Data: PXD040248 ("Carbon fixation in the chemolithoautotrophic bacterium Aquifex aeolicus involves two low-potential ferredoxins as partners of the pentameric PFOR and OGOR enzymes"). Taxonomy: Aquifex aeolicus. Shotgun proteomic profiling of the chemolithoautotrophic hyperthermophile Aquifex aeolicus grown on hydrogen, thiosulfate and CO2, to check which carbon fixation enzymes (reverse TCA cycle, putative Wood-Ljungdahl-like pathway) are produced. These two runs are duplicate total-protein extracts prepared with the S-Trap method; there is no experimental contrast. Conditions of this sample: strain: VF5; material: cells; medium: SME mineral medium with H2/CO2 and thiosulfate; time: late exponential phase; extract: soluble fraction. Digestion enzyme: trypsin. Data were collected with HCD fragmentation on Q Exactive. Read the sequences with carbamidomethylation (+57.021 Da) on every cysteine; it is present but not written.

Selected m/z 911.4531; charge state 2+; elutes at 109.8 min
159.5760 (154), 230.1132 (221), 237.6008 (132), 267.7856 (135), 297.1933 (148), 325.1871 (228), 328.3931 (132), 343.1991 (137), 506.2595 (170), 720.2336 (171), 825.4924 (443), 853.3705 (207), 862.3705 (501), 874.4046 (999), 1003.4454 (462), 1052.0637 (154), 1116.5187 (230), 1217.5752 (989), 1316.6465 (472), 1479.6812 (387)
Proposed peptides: {"GATLYVTLEPCTHFGR": "90%"}
Elemental formula: C81H124N22O24S
Monoisotopic mass: 1820.8880 Da
Precursor error: +2.0 ppm
Backbone bonds with an ion: 7 of 15
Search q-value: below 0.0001
Protein: Riboflavin biosynthesis protein RibD (ribD, O66534)
Organism: Aquifex aeolicus
Ion assignments:
y7	874.4046
y8	1003.4454
y9	1116.5187
y10	1217.5752
y11	1316.6465
y12	1479.6812
b3	230.1132
b4	343.1991
b5	506.2595
b4-H2O	325.1871